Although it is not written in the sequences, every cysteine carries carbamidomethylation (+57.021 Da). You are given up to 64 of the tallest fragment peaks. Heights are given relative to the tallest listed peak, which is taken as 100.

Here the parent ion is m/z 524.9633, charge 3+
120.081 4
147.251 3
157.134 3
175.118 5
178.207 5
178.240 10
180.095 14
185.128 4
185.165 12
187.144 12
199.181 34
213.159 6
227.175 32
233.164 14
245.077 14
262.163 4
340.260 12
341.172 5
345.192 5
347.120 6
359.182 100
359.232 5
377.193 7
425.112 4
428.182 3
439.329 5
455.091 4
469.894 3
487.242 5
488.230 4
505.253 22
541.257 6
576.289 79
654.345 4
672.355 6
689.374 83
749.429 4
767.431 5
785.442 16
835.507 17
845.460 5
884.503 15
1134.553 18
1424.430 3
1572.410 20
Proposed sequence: ILLVSSDGVLAQW[Oxidation]R
Estimated probability: 90%
Elemental formula: C71H117N19O21
Mass error: +0.6 ppm
Bond coverage: 10 of 13
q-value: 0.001
Precursor neutral mass: 1571.868 Da
Explained peaks: 175.118: y1 +R | 377.193: y2 +W[Oxidation] | 505.253: y3 +Q | 576.289: y4 +A | 689.374: y5 +L | 345.192: y5(2+) | 845.460: y7 +GV | 1134.553: y10 +SSD | 227.175: b2 +IL | 340.260: b3 +L | 439.329: b4 +V | 785.442: b8 | 884.503: b9 +V | 359.182: y2-H2O | 487.242: y3-H2O | 488.230: y3-NH3 | 672.355: y5-NH3 | 767.431: b8-H2O | 199.181: a2 | 157.134: internal LA-CO | 185.128: internal LA | 185.165: internal LV-CO | 213.159: internal LV | 347.120: internal SSDG

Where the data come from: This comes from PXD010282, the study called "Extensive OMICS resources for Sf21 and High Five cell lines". The study covers Spodoptera frugiperda and Trichoplusia ni. Conditions of this sample: strain: High Five; material: cells; extract: tryptic peptides, high pH reversed-phase prefractionated; method: MaxQuant Andromeda peak list, HCD FTMS. The peptides result from digestion with trypsin. These are deconvoluted peaks, so an ion of higher charge, the precursor included, can appear at its 1+ m/z.